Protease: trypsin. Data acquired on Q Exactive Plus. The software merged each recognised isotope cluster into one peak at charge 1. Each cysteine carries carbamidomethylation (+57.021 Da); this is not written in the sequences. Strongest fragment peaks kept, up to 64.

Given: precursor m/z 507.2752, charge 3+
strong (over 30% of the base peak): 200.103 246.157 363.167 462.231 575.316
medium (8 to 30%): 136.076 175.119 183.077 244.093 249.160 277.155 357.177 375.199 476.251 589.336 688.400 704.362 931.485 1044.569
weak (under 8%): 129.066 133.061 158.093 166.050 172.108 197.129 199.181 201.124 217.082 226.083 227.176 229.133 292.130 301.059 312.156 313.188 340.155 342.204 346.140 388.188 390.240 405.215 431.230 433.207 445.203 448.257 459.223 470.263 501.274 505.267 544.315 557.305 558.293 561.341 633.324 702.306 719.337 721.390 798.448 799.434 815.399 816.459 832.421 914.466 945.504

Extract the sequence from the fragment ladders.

From precursor m/z 507.2752 and charge 3+, the neutral mass comes to 1518.804 Da.

y series, read from the C-terminus, beginning at water plus a proton (19.018):
y1 175.119: +156.101 = R
y2 246.157: +71.038 = A
y3 375.199: +129.042 = E
y4 462.231: +87.032 = S
y5 575.316: +113.085 = L/I
y6 688.400: +113.084 = L/I
y7 816.459: +128.059 = Q
y8 931.485: +115.026 = D
y9 1044.569: +113.084 = L/I
From: last y ion; to: whole peptide (MH+); difference: 475.24 = an unresolved gap

b series, N-terminal end first, starting from the mass of a proton (1.007):
b2 200.103: +199.096 = maybe A + Q; order not shown
b3 363.167: +163.064 = Y
b4 476.251: +113.084 = L/I
b5 589.336: +113.085 = L/I
b6 704.362: +115.026 = D
b7 832.421: +128.059 = Q
b8 945.504: +113.083 = L/I

From these steps alone: [199.096 Da]YLLDQLLSEAR. I and L are not distinguished.

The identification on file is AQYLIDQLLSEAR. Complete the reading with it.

AQ accounts for the 199.096 gap (calc. 199.096).
The whole peptide comes to 1518.804 Da, against 1518.804 measured.

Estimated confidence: 99%
What each peak is:
  175.119 y_1
  246.157 y_2
  375.199 y_3
  462.231 y_4
  575.316 y_5
  688.400 y_6
  816.459 y_7
  931.485 y_8
  1044.569 y_9
  200.103 b_2
  363.167 b_3
  476.251 b_4
  589.336 b_5
  704.362 b_6
  832.421 b_7
  945.504 b_8
  158.093 y_1-NH3
  229.133 y_2-NH3
  445.203 y_4-NH3
  557.305 y_5-H2O
  558.293 y_5-NH3
  798.448 y_7-H2O
  799.434 y_7-NH3
  914.466 y_8-NH3
  183.077 b_2-NH3
  346.140 b_3-NH3
  459.223 b_4-NH3
  815.399 b_7-NH3
  172.108 a_2
  448.257 a_4
  561.341 a_5
  501.274 precursor-H2O+++
  199.181 internal-LI-CO
  201.124 internal-LS
  217.082 internal-SE
  227.176 internal-LI
  244.093 internal-DQ
  249.160 internal-YL-CO
  277.155 internal-YL
  292.130 internal-QY
  342.204 internal-LID
  357.177 internal-IDQ
  390.240 internal-YLI
  405.215 internal-QYL
  470.263 internal-LIDQ
  505.267 internal-YLID
  136.076 immonium Y